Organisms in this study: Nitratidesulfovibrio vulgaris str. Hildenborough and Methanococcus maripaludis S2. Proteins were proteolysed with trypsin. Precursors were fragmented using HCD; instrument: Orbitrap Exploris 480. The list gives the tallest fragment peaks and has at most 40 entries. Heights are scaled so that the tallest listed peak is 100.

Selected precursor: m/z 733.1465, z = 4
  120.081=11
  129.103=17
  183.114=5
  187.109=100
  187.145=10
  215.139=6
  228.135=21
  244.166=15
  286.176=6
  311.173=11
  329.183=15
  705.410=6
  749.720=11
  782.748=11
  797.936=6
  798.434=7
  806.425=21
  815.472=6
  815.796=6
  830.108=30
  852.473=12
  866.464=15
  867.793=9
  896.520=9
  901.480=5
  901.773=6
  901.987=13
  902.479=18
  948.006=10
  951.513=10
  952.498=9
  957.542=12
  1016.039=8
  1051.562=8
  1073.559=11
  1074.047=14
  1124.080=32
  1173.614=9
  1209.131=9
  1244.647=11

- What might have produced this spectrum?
  LNTLAAVTDEVAHEFRNPVFALAGFAR
Chance of being right: 99%

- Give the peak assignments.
  immonium F = 120.081; internal TL-CO = 187.145; internal TL = 215.139; b2+ = 228.135; internal TLA = 286.176; b3-H2O+ = 311.173; b3+ = 329.183; y7+ = 705.410; y20+++ = 749.720; y21+++ = 782.748; y14++ = 797.936; y14++ M+1 = 798.434; y22+++ = 806.425; y23+++ = 830.108; y8+ = 852.473; y15++ = 866.464; y24+++ = 867.793; y25+++ = 901.480; y16++ = 901.987; y17++ = 951.513; y18++ = 1016.039; y19++ = 1073.559; y20++ = 1124.080; y21++ = 1173.614; y22++ = 1209.131; y23++ = 1244.647

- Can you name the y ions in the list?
  y7, y8, y14, y15, y16, y17, y18, y19, y20, y21, y22, y23, y24 and y25.

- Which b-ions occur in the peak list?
  b2 and b3.

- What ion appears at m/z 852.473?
  For m/z 852.473, the assignment is y8+: the last 8 residues (FALAGFAR), charge 1+.